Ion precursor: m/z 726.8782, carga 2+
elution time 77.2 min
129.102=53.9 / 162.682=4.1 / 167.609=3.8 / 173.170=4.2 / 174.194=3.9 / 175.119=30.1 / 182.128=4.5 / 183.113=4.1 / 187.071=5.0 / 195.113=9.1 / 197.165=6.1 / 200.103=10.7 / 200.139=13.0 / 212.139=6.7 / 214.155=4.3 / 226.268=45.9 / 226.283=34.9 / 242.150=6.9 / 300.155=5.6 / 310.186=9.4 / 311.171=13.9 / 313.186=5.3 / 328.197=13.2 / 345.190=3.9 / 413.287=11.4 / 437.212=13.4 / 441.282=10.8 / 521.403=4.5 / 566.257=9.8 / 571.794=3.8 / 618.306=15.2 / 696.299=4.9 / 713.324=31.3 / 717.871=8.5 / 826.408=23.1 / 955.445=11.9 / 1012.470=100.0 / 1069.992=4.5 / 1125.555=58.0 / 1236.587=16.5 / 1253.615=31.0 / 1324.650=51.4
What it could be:
#1 KAQLGEIFEFDR (confidence 99%)
Modifications: none
Bond coverage: 10 of 11
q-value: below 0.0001
Organism: Chlamydomonas reinhardtii
Observed mass: 1451.742 Da
Peak identities: 175.119 = y1 | 182.128 = b2-H2O | 183.113 = b2-NH3 | 187.071 = internal-GE | 200.103 = internal-AQ | 200.139 = b2 | 214.155 = internal-QL-CO | 242.150 = internal-QL | 300.155 = internal-LGE | 310.186 = b3-H2O | 311.171 = b3-NH3 | 313.186 = internal-AQL | 328.197 = b3 | 413.287 = a4 | 437.212 = y3 | 441.282 = b4 | 566.257 = y4 | 618.306 = y10-H2O++ | 696.299 = y5-NH3 | 713.324 = y5 | 717.871 = precursor-H2O++ | 826.408 = y6 | 955.445 = y7 | 1012.470 = y8 | 1125.555 = y9 | 1236.587 = y10-NH3 | 1253.615 = y10 | 1324.650 = y11

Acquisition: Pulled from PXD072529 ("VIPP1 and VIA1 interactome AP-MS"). The study's record names Synechocystis sp. PCC 6803 and Chlamydomonas reinhardtii. Experimental condition: extract: co-immunoprecipitation eluate, in-gel trypsin digest. Proteins were proteolysed with trypsin. Acquired with HCD fragmentation.